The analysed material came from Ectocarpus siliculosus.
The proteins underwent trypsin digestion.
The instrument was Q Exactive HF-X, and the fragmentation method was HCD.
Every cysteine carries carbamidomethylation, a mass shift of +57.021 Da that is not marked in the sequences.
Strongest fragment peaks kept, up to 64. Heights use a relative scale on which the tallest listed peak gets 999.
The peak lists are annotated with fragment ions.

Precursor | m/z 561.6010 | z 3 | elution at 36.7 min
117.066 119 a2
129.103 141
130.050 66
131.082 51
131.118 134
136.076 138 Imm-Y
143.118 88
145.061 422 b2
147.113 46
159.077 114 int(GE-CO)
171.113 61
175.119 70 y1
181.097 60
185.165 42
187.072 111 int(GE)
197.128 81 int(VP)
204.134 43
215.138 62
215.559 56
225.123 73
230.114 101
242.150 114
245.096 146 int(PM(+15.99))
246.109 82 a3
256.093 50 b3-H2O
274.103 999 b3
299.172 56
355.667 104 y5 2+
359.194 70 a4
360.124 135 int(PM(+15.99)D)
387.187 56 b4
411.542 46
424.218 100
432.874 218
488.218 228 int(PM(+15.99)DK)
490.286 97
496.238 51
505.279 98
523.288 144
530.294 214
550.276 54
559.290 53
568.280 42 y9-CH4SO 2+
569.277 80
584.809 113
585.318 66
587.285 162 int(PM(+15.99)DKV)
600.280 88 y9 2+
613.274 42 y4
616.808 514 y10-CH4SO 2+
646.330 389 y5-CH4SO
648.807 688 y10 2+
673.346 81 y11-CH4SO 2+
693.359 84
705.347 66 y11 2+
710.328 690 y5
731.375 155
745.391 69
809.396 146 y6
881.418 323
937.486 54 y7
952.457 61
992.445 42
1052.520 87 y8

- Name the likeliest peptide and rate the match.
  SGEIPM(+15.99)DKVPYM(+15.99)QR
Estimated confidence: 0.99
Probably mixed in: LQGMYPSAAGK, charge 2, m/z 561.78; its peaks: 147.113 [y1], 204.134 [y2], 242.150 [b2], 299.172 [b3], 530.294 [y6], 693.359 [y7], 881.418 [y9]